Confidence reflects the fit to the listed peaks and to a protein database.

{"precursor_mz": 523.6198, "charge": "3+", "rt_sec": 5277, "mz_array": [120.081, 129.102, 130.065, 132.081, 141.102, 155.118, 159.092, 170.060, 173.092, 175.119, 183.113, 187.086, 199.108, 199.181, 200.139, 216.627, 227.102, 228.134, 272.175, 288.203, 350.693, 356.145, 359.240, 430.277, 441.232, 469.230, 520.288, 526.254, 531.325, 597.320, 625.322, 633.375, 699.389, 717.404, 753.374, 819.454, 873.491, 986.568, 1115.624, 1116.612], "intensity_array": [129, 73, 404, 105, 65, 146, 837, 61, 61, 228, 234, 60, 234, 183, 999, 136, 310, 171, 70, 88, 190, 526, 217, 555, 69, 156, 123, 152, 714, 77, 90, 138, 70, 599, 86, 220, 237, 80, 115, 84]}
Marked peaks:
159.092: Imm-W
173.092: internal-TA
199.108: internal-PE-CO
200.139: a2
227.102: internal-PE
228.134: b2
288.203: y2
350.693: y6-NH3(2+)
356.145: internal-PEE
359.240: y3
430.277: y4
469.230: internal-LPEE
526.254: internal-PEELG
531.325: y5
625.322: internal-PEELGV
699.389: y6-H2O
717.404: y6
753.374: b7
873.491: y8
986.568: y9
1115.624: y10
Best match: NLPEELGVWTAAVR[Methyl] (confidence 0.45)

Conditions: Digest: trypsin. Acquisition details: instrument Q Exactive HF-X, fragmentation HCD.